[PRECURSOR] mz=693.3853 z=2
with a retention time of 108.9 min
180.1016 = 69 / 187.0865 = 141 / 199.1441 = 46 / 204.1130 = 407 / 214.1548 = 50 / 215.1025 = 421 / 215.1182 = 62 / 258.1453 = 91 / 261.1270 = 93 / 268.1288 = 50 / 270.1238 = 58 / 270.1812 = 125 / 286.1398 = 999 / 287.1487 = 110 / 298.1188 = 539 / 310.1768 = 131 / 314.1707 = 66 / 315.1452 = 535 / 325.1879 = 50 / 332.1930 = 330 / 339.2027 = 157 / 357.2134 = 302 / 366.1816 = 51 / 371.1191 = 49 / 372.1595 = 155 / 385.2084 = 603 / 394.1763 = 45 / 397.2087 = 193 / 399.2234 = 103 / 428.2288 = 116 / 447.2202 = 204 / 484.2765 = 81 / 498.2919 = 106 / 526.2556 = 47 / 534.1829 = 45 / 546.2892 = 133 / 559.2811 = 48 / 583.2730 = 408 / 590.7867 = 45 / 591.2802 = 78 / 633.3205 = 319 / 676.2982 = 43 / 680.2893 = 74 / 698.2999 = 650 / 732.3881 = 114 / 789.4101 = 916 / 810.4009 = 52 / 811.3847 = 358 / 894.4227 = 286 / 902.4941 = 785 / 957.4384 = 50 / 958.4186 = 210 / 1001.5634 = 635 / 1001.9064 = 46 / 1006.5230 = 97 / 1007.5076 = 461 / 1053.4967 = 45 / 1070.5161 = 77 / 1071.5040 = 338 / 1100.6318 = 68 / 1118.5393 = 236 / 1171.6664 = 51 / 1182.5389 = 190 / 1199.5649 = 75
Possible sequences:
1) VDAVVLGVSVDGQK (0.99)
Precursor error: -0.1 ppm; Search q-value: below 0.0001; Protein's organism: Chlorobaculum tepidum; Order not shown by the fragments: V1-D2, G12-K14
Ions assigned:
VV internal 199.1441
b2 215.1025
a3 258.1453
b3-H2O 268.1288
AVV internal 270.1812
b3 286.1398
y3 332.1930
a4 357.2134
b4 385.2084
y4 447.2202
b5 484.2765
y5 546.2892
y6 633.3205
y7 732.3881
y8 789.4101
y9 902.4941
y10 1001.5634
y11 1100.6318
y12 1171.6664
Likely also present: WQIM[Oxidation]INGESYK, 2+, precursor 692.83. Ions: y2 310.1768, b2 315.1452, y3 397.2087, b3 428.2288, y5 583.2730, y7 810.4009, y8 957.4384, y9 1070.5161

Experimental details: The biological source of the sample is Chlorobaculum tepidum TLS. Conditions of this sample: material: whole cell lysate; time: 20 hours post incubation. The proteins underwent trypsin digestion. The data were collected using HCD fragmentation.